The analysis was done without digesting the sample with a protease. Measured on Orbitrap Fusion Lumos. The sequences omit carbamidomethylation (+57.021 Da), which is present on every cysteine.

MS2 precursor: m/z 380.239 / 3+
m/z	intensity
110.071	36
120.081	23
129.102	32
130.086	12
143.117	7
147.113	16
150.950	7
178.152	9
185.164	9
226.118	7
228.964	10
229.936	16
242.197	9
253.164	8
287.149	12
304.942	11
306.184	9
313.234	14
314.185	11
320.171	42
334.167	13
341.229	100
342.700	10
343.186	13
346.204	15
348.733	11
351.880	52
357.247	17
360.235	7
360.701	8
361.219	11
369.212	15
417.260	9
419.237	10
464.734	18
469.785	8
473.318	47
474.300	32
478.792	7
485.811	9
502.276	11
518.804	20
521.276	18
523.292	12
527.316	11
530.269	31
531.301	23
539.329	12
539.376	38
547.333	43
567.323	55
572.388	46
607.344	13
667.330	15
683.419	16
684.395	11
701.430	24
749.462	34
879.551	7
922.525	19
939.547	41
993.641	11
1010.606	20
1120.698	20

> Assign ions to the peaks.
[(147.11, "y1 +K"), (360.24, "y3 +RG"), (473.32, "y4 +L"), (572.39, "y5 +V"), (701.43, "y6 +E"), (341.23, "b3 +RIA"), (567.32, "b5 +PE"), (129.10, "y1-H2O"), (130.09, "y1-NH3"), (683.42, "y6-H2O"), (253.16, "b2-NH3"), (242.20, "a2"), (313.23, "a3"), (539.33, "a5")]

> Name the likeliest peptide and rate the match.
- RIAPEVLRGK	0.99

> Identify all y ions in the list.
y1, y3, y4, y5 and y6.

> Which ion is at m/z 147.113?
At m/z 147.113 the ion is y1, which denotes the last residue (K), charge 1+.

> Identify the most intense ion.
Ion b3 is the peak at m/z 341.229: the first 3 residues (RIA), charge 1+.

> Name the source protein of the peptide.
Bisphosphoglycerate mutase (BPGM, P07738), residues 172 to 181.